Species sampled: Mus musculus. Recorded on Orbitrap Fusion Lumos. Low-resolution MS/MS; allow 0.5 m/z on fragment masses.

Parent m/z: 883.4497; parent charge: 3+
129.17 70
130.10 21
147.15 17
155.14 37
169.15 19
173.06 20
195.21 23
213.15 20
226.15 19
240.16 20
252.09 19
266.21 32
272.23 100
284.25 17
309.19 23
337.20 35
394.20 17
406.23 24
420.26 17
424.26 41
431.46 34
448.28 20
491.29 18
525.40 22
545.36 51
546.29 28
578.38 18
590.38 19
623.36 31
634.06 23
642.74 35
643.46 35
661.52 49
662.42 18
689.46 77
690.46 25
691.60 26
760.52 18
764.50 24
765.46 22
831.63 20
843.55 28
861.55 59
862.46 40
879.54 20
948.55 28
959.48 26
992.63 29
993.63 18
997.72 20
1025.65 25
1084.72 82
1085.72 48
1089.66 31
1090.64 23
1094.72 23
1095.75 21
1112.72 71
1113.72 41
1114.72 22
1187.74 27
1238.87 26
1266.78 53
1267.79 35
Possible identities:
* RAPPGPLPPAASPGPPAASPPAAPSS[+79.9663]PR 0.90
* RAPPGPLPPAASPGPPAASPPAAPS[+79.9663]SPR 0.10
Same sequence; the site is what is uncertain.
Modified residues: phosphorylation on S26
Formula: C115H183N34O36P
Precursor error: +0.0 ppm
Bonds covered: 9 of 27
Peak labels, taking the likeliest candidate: y2 (272.23), y5 (623.36), y8 (862.46), y9 (959.48), b5 2+ (240.16), b7 (689.46), b11 (1025.65), b12 (1112.72), b14 (1266.78), b14 2+ (634.06), y5-H3PO4 (525.40), y8-H3PO4 (764.50), y9-H3PO4 (861.55), y9-H3PO4 2+ (431.46), y10-H3PO4 (948.55), y13-H3PO4 (1187.74), b12-H2O (1094.72), a1 (129.17), a7 (661.52), a12 (1084.72), b7 isotope (690.46), b12 isotope (1113.72), b14 isotope (1267.79)